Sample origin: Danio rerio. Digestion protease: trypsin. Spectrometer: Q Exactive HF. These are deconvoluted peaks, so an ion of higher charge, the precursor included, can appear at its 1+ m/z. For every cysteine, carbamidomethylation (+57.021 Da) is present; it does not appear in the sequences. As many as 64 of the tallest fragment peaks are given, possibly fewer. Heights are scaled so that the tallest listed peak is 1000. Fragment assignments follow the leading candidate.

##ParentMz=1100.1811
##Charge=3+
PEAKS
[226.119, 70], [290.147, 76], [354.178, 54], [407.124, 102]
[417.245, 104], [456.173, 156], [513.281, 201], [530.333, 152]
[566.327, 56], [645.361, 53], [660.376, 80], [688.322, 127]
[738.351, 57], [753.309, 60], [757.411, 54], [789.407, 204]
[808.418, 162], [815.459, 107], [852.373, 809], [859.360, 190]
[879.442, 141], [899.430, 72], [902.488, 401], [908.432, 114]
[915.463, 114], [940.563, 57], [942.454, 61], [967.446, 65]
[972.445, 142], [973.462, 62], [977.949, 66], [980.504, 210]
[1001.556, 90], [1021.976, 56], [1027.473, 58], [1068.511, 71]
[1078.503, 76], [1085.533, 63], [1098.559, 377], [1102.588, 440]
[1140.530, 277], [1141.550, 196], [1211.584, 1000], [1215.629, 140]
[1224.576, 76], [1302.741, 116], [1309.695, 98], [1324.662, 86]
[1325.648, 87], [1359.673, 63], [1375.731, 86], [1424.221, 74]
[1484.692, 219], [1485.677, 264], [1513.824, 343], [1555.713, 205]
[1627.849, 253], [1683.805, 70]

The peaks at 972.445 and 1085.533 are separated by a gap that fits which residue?
The gap equals 113.088 and corresponds to leucine or isoleucine (L/I), which has a residue mass of 113.084.

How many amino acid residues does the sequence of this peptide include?
It contains 29 residues.

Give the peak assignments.
mz,ion
354.178,int(PQQ)
407.124,b4
417.245,y3
530.333,y4
566.327,int(PQQVI)
645.361,y5
808.418,y6
859.360,b8
879.442,y7
972.445,b9
980.504,y8
1027.473,y18^2
1068.511,b10-17
1085.533,b10
1140.530,y9
1211.584,y10
1324.662,y11
1325.648,y23-17^2
1484.692,y12
1555.713,y13
1683.805,y14

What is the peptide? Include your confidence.
- SM(ox)GDPQQVILCGIEAQACIACTAYDLLER	high, 99%

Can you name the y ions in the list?
y3, y4, y5, y6, y7, y8, y9, y10, y11, y12, y13, y14 and y18.

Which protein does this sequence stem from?
Isochorismatase domain-containing protein 2 (isoc2, A0JME6), residues 94 to 122.

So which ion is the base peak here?
m/z 1211.584, ion y10, the last 10 residues (ACTAYDLLER), charge 1+.

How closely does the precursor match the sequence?
Calc. m/z 1100.1785, error +2.3 ppm.